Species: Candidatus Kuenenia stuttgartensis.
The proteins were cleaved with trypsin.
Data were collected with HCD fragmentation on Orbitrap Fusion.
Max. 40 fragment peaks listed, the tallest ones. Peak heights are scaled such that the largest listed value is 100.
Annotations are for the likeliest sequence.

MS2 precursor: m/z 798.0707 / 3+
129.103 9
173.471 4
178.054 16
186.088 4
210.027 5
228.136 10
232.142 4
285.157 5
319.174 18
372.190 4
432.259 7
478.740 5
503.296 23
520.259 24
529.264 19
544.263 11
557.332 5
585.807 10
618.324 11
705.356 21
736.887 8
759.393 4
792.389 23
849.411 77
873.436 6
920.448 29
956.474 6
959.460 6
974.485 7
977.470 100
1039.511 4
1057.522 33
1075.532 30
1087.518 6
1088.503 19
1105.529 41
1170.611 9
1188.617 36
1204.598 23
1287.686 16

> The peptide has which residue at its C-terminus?
R (arginine).

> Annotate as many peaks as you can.
186.088: internal QG, 228.136: internal VQ, 232.142: y2, 285.157: internal VQG, 319.174: y3, 432.259: y4, 478.740: b9-H2O^2, 503.296: y5, 529.264: b10-H2O^2, 544.263: y12-H2O^2, 557.332: b5, 585.807: b11-H2O^2, 618.324: y6, 705.356: y7, 736.887: b14^2, 759.393: b7, 792.389: y8, 849.411: y9, 873.436: b8, 920.448: y10, 956.474: b9-H2O, 959.460: y11-H2O, 974.485: b9, 977.470: y11, 1057.522: b10-H2O, 1075.532: b10, 1087.518: y12-H2O, 1088.503: y12-NH3, 1105.529: y12, 1170.611: b11-H2O, 1188.617: b11, 1204.598: y13, 1287.686: b12

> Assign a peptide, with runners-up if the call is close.
* KVTIDSDNTTIVQGAGSSDAISGR, probability 0.99

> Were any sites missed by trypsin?
1 altogether: after K1.

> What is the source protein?
Chaperonin GroEL (groEL_3, A0A2C9CFG1, Kuenenia stuttgartiensis), residues 321 to 344; number of other genes with the same peptide: 1.